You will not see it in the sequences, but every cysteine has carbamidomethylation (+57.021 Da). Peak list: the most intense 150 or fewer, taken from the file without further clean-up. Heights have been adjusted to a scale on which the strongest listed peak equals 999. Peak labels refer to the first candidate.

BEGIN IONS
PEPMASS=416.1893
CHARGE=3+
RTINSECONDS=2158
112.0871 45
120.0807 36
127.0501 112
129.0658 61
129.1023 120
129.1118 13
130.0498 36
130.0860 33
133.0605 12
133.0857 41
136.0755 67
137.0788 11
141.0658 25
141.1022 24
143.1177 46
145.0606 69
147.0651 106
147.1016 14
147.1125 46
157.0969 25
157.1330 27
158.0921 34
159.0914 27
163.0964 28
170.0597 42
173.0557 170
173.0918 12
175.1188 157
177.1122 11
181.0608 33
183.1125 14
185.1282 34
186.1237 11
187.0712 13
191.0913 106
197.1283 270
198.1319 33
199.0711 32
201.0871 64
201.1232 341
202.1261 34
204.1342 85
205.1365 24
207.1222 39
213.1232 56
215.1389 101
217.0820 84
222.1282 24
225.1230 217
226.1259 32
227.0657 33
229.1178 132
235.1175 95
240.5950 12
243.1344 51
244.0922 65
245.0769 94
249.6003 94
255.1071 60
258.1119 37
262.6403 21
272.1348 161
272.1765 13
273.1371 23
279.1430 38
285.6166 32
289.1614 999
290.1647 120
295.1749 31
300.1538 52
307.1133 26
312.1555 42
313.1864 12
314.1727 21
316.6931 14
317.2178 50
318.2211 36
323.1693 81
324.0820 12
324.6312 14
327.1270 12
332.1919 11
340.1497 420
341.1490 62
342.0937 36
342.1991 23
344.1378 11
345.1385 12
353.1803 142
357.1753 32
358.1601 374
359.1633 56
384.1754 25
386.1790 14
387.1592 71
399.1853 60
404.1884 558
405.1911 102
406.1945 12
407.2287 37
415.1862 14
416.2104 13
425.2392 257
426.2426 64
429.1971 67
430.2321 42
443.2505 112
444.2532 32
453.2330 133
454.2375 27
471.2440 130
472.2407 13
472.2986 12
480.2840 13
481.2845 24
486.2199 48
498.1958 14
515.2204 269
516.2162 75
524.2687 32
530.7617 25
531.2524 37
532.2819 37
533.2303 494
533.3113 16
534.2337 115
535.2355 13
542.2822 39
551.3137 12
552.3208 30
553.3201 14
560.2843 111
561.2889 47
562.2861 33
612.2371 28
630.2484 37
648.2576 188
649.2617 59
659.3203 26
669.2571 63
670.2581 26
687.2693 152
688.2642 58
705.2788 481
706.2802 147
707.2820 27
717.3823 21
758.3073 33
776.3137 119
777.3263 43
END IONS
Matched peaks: 175.1188 -> y1 +R | 289.1614 -> y2 +N | 404.1884 -> y3 +D | 533.2303 -> y4 +E | 648.2576 -> y5 +D | 324.6312 -> y5²⁺ | 705.2788 -> y6 +G | 776.3137 -> y7 +A | 243.1344 -> b2 +EL | 358.1601 -> b3 +D | 471.2440 -> b4 +I | 542.2822 -> b5 +A | 158.0921 -> y1-NH3 | 272.1348 -> y2-NH3 | 386.1790 -> y3-H2O | 387.1592 -> y3-NH3 | 515.2204 -> y4-H2O | 258.1119 -> y4-H2O²⁺ | 630.2484 -> y5-H2O | 687.2693 -> y6-H2O | 344.1378 -> y6-H2O²⁺ | 758.3073 -> y7-H2O | 225.1230 -> b2-H2O | 340.1497 -> b3-H2O | 453.2330 -> b4-H2O | 524.2687 -> b5-H2O | 215.1389 -> a2 | 443.2505 -> a4 | 129.0658 -> internal AG | 145.0606 -> internal GD-CO | 157.1330 -> internal IA-CO | 173.0557 -> internal GD | 185.1282 -> internal IA | 201.1232 -> internal LD-CO | 217.0820 -> internal DE-CO | 227.0657 -> internal DE-H2O | 229.1178 -> internal LD | 244.0922 -> internal AGD | 245.0769 -> internal DE | 300.1538 -> internal DIA | 342.1991 -> internal LDI | 357.1753 -> internal DIAG | 112.0871 -> R-NH3 immonium | 129.1118 -> R immonium | 202.1261 -> internal LD-CO iso1 | 226.1259 -> b2-H2O iso1 | 273.1371 -> y2-NH3 iso1 | 290.1647 -> y2 iso1 | 359.1633 -> b3 iso1 | 405.1911 -> y3 iso1 | 406.1945 -> y3 iso2 | 444.2532 -> a4 iso1 | 454.2375 -> b4-H2O iso1 | 534.2337 -> y4 iso1 | 535.2355 -> y4 iso2 | 649.2617 -> y5 iso1 | 706.2802 -> y6 iso1 | 707.2820 -> y6 iso2
Peptide call: ELDIAGDEDNR, probability 99%
Molecular formula: C49H79N15O23
Source protein: SH3 domain-binding glutamic acid-rich protein (SH3BGR, P55822)
Residues: 99-109
Protein's organism: Homo sapiens
Residues whose order the peaks leave open: E1-L2

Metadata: This one is from Homo sapiens. The protease used was trypsin. Ions fragmented via HCD.